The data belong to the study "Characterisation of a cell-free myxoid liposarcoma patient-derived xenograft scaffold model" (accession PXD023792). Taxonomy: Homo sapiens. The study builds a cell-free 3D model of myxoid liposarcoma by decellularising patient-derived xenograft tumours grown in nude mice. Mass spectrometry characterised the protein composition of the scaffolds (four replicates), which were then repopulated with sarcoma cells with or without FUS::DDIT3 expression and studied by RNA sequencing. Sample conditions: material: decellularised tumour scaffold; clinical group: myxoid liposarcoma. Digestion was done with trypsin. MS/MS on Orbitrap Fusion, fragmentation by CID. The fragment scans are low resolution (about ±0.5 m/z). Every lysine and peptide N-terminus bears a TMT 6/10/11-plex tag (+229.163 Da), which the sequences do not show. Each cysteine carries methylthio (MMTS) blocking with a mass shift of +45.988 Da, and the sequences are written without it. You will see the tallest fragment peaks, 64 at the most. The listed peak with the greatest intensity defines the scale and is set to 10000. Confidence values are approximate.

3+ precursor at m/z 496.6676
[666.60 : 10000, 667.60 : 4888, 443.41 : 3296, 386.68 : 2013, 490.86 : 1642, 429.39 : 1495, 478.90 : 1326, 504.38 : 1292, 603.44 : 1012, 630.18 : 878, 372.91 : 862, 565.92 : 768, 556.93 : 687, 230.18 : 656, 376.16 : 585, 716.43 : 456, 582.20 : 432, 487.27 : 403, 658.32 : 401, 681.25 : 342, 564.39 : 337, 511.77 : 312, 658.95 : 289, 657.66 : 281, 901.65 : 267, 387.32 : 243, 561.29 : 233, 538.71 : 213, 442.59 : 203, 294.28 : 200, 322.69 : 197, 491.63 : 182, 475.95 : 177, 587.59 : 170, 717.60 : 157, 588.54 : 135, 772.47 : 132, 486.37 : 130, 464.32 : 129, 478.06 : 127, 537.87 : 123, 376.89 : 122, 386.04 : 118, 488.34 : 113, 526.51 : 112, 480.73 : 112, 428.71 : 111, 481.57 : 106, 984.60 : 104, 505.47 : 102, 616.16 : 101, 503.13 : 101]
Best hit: KGQLVQK, probability 0.99
PTMs: only the fixed ones | Elemental formula: C59[13C]12H125N14[15N]3O16 | Calculated monoisotopic mass: 1486.9804 Da | Error: +0.4 ppm | Bonds covered: 5 of 6 | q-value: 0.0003 | Organism: Homo sapiens
Annotated peaks:
m/z 376.16: y1
m/z 504.38: y2
m/z 603.44: y3
m/z 716.43: y4
m/z 901.65: y6
m/z 386.68: b3 2+
m/z 443.41: b4 2+
m/z 556.93: b6 2+
m/z 487.27: y2-NH3
m/z 490.86: parent-H2O 3+
m/z 488.34: y2-NH3 M+1
m/z 505.47: y2 M+1
m/z 717.60: y4 M+1